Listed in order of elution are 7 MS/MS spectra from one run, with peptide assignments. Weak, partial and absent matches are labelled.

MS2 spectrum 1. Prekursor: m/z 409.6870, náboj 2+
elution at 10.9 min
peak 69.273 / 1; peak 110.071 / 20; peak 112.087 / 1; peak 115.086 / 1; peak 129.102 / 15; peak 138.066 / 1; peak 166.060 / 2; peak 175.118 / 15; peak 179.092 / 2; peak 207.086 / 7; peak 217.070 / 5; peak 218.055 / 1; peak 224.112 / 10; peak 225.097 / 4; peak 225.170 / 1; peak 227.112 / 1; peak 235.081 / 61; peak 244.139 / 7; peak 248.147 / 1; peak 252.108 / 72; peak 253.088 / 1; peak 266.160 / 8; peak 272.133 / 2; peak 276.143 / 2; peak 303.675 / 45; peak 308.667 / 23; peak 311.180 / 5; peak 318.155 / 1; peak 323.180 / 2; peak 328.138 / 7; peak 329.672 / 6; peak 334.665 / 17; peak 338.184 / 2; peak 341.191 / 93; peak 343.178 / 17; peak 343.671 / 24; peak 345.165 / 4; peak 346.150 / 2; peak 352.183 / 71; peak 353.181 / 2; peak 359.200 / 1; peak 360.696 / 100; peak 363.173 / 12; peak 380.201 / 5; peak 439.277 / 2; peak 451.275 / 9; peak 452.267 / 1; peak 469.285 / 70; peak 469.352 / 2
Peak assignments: H immonium = 110.071 | R-NH3 immonium = 112.087 | y1 = 175.118 | b3 = 323.180 | y3-H3PO4 = 341.191 | prec-H3PO4++ = 360.696 | b4-NH3 = 363.173 | b4 = 380.201
Hits:
- HGKGS[Phospho]PR (90%)
Explained intensity: 32%; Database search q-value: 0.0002; Protein: Potassium voltage-gated channel subfamily V member 2 (Kcnv2, A6I0T3); Location: 369-375; Precursor neutral mass: 817.359 Da; Order not fixed by the main ion series: H1-K3, S5-P6

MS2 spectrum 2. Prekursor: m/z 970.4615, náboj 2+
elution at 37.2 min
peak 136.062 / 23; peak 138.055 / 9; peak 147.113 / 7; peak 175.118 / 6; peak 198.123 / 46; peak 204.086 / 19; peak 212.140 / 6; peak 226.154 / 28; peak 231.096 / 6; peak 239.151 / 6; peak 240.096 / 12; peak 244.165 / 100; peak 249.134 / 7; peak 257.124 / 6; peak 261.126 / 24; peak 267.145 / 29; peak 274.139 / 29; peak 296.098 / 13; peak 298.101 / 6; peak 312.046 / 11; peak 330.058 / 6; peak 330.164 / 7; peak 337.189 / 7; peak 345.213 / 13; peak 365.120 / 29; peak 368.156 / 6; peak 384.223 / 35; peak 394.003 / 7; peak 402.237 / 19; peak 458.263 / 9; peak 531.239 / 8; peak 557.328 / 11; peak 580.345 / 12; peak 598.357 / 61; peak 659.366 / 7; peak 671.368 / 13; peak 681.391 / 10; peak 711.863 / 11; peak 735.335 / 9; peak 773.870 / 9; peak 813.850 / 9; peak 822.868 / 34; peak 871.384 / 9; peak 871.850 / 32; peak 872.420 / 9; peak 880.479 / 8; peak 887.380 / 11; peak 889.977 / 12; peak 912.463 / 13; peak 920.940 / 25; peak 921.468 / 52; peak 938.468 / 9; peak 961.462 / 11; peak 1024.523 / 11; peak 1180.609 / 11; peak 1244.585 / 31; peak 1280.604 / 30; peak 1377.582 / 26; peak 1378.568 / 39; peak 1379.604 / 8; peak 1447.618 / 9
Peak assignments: y1 = 147.113 | b2-H2O = 212.140 | y2-H2O = 226.154 | y2 = 244.165 | TEV internal = 330.164 | y3 = 345.213 | y4-H2O = 384.223 | y4 = 402.237 | b4 = 458.263 | b5 = 557.328 | y6-H2O = 580.345 | y6 = 598.357 | y7-H3PO4 = 681.391 | prec-H3PO4++ = 921.468 | prec-CH4SO++ = 938.468 | prec-H2O++ = 961.462 | b11-H3PO4 = 1244.585
Hits:
- KTEVVM[Oxidation]NSQQT[Phospho]PVGTPK (90%)
- KTEVVM[Oxidation]NS[Phospho]QQTPVGTPK (10%)
These differ only in where the modification sits.
Explained intensity: 39%; Precursor neutral mass: 1938.908 Da; Order not fixed by the main ion series: K1-V4, M6-T11, P12-V13

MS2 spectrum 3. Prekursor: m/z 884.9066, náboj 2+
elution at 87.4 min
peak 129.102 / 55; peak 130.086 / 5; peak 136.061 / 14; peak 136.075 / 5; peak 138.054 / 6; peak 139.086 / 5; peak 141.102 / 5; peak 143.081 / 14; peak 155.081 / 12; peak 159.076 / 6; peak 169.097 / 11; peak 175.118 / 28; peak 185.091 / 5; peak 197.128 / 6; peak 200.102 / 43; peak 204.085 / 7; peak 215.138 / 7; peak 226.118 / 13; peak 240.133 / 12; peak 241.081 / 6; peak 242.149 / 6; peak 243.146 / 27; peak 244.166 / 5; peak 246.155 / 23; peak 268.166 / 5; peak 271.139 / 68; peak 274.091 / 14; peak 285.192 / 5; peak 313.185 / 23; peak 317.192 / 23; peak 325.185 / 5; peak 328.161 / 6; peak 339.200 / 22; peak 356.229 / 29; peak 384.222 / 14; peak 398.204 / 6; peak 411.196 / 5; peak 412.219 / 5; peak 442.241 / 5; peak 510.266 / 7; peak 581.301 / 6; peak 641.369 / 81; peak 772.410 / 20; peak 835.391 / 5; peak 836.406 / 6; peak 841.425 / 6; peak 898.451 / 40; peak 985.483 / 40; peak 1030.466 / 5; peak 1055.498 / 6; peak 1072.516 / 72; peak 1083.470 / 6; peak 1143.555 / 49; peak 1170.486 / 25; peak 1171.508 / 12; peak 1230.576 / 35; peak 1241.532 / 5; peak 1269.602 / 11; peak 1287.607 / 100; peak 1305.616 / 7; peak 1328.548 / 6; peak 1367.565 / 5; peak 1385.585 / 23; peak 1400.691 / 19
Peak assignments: b2 = 143.081 | SA internal = 159.076 | y1 = 175.118 | b3 = 200.102 | GAL internal = 242.149 | a4 = 243.146 | y2 = 246.155 | b4 = 271.139 | AGAL internal = 313.185 | y3 = 317.192 | PNL internal = 325.185 | a5 = 356.229 | b5 = 384.222 | b7-H2O = 510.266 | b8-H2O = 581.301 | y6 = 641.369 | y7 = 772.410 | y8-H3PO4 = 841.425 | y9-H3PO4 = 898.451 | y10-H3PO4 = 985.483 | b13-H3PO4 = 1030.466 | y11-H3PO4 = 1072.516 | y10 = 1083.470 | y12-H3PO4 = 1143.555 | y11 = 1170.486 | y13-H3PO4 = 1230.576 | y12 = 1241.532 | y14-H3PO4 = 1287.607 | y13 = 1328.548 | y14-H2O = 1367.565 | y14 = 1385.585 | y15-H3PO4 = 1400.691
Hits:
- AAGALGSASSGS[Phospho]MPNLAAR (99%)
Explained intensity: 74%; Precursor neutral mass: 1767.799 Da; Order not fixed by the main ion series: S10-S12, P14-L16

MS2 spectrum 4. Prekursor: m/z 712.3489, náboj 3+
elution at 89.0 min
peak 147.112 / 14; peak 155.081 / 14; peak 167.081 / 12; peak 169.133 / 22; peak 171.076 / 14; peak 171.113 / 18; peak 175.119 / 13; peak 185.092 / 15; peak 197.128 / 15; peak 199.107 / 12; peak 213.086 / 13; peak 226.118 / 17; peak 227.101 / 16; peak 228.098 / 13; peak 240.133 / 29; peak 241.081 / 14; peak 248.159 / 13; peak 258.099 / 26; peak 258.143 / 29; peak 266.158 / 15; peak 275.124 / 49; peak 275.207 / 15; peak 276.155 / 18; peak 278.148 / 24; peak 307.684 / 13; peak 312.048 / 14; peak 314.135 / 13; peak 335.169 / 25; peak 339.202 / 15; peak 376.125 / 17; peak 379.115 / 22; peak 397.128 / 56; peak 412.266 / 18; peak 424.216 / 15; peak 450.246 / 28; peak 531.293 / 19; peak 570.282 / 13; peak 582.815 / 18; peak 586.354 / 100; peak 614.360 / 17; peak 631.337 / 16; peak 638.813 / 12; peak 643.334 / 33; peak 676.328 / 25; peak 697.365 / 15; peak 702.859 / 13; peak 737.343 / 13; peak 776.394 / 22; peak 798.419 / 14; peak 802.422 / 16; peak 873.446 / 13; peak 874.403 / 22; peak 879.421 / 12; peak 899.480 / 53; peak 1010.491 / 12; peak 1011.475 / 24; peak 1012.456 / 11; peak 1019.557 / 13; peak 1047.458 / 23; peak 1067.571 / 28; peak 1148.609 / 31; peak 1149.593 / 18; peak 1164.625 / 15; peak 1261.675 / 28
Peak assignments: y1 = 147.112 | b3-H3PO4 = 228.098 | y2 = 248.159 | PTD internal = 314.135 | PQL internal = 339.202 | b5-H3PO4 = 424.216 | y8++ = 450.246 | y11++ = 582.815 | y5 = 586.354 | y12++ = 631.337 | b9-H3PO4 = 776.394 | y16-H2O++ = 798.419 | y7 = 802.422 | b10-H3PO4 = 873.446 | y8 = 899.480 | y10 = 1067.571 | y11 = 1164.625 | y12 = 1261.675
Hits:
- GTS[Phospho]PVGPPTPPPAPTDPQLTK (65%)
- GTSPVGPPT[Phospho]PPPAPTDPQLTK (25%)
- GT[Phospho]SPVGPPTPPPAPTDPQLTK (10%)
These differ only in where the modification sits.
Precursor neutral mass: 2134.025 Da

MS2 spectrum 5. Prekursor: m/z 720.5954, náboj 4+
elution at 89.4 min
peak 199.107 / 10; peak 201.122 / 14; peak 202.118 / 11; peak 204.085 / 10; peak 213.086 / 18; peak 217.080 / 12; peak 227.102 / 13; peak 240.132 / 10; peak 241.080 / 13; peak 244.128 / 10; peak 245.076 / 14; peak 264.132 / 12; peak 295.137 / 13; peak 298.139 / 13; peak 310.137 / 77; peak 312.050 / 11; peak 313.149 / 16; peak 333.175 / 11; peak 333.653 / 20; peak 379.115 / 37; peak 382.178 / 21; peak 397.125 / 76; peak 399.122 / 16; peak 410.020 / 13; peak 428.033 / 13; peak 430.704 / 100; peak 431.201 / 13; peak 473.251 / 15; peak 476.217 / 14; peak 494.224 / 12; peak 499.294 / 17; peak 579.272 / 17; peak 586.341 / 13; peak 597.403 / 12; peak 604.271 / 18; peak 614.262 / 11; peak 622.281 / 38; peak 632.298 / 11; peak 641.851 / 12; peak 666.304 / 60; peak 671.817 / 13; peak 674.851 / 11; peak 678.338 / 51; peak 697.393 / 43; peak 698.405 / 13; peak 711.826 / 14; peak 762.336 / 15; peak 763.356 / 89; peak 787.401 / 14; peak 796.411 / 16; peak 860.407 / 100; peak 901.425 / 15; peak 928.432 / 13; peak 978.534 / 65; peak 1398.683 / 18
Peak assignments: PSQ-H2O internal = 295.137 | PPD internal = 310.137 | PSQ internal = 313.149 | y6++ = 333.653 | y7++ = 382.178 | y8++ = 430.704 | PPDPS internal = 494.224 | b5 = 499.294 | PPDPSQ internal = 622.281 | PPQPPD internal = 632.298 | y6 = 666.304 | b7 = 697.393 | y7 = 763.356 | y8 = 860.407 | b10-H3PO4 = 978.534 | b13 = 1398.683
Hits:
- RATLGPTPTT[Phospho]PPQPPDPSQPPPGPMQH (60%)
- RATLGPTPT[Phospho]TPPQPPDPSQPPPGPMQH (25%)
- RATLGPTPTTPPQPPDPS[Phospho]QPPPGPMQH (5%)
These differ only in where the modification sits.
Precursor neutral mass: 2878.352 Da

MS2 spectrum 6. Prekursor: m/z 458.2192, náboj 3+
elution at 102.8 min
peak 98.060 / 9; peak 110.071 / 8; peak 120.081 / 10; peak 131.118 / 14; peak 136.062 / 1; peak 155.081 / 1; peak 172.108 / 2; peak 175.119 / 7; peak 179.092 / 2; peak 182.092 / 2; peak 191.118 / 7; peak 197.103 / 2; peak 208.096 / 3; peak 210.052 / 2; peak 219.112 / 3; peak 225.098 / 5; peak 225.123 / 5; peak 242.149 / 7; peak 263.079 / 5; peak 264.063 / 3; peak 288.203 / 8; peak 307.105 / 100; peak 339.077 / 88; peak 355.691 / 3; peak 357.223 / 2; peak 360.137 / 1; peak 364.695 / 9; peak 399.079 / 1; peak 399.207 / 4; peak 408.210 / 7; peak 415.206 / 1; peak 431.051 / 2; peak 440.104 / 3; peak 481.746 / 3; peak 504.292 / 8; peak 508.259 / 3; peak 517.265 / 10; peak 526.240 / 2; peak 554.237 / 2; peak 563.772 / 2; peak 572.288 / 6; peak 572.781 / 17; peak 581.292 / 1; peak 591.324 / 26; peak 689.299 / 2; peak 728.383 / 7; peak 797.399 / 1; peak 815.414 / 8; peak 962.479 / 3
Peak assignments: H immonium = 110.071 | F immonium = 120.081 | y1 = 175.119 | b2-NH3 = 225.123 | b2 = 242.149 | y2 = 288.203 | y3-H3PO4 = 357.223 | y6-H3PO4++ = 364.695 | y7-H3PO4++ = 408.210 | y8-H3PO4++ = 481.746 | y4-H3PO4 = 504.292 | y9-H3PO4++ = 517.265 | y10-H3PO4++ = 581.292 | y5-H3PO4 = 591.324 | y5 = 689.299 | y6-H3PO4 = 728.383 | y7-H3PO4 = 815.414 | y8-H3PO4 = 962.479
Hits:
- LQAFSHSFS[Phospho]IR (95%)
Explained intensity: 30%; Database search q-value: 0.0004; Precursor neutral mass: 1371.636 Da; Order not fixed by the main ion series: L1-Q2, A3-H6, S7-S9

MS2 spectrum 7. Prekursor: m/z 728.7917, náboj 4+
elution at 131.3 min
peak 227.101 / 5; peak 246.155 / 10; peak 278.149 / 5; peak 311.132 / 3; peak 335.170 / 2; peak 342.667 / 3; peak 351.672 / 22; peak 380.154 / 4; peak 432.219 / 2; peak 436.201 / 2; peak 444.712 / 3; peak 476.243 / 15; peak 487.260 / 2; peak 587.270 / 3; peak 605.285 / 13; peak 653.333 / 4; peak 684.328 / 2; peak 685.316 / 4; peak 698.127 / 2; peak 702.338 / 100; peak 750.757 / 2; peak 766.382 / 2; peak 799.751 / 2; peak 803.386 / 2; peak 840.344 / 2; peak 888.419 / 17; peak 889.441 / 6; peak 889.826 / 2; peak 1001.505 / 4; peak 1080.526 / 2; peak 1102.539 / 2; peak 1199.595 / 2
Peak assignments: EP internal = 227.101 | y2 = 246.155 | y5-H2O++ = 278.149 | y6-H2O++ = 342.667 | y6++ = 351.672 | y4 = 476.243 | y6-H2O = 684.328 | y6-NH3 = 685.316 | y6 = 702.338
Hits:
- NLDAKRNQPS[Phospho]EGTC[Carbamidomethyl]MC[Carbamidomethyl]TS[Phospho]EPTEAR (15%)
- NLDAKRNQPSEGT[Phospho]C[Carbamidomethyl]MC[Carbamidomethyl]TS[Phospho]EPTEAR (10%)
- NLDAKRNQPS[Phospho]EGT[Phospho]C[Carbamidomethyl]MC[Carbamidomethyl]TSEPTEAR (5%)
- NLDAKRNQPS[Phospho]EGT[Phospho]C[Carbamidomethyl]MC[Carbamidomethyl]TSPETEAR (5%)
Precursor neutral mass: 2911.138 Da

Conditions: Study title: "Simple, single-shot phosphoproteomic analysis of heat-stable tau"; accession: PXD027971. The study covers Macaca mulatta and Rattus norvegicus. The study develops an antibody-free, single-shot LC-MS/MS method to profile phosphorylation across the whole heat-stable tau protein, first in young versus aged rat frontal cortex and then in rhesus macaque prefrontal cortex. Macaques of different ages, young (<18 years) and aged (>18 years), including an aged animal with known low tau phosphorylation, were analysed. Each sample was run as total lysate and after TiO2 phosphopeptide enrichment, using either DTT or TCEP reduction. Experimental condition: material: dorsolateral prefrontal cortex; time: 7 years of age; age group: young; extract: heat-stable fraction, TiO2 phosphopeptide enrichment. Proteins were digested with trypsin. For these measurements the instrument was Q Exactive.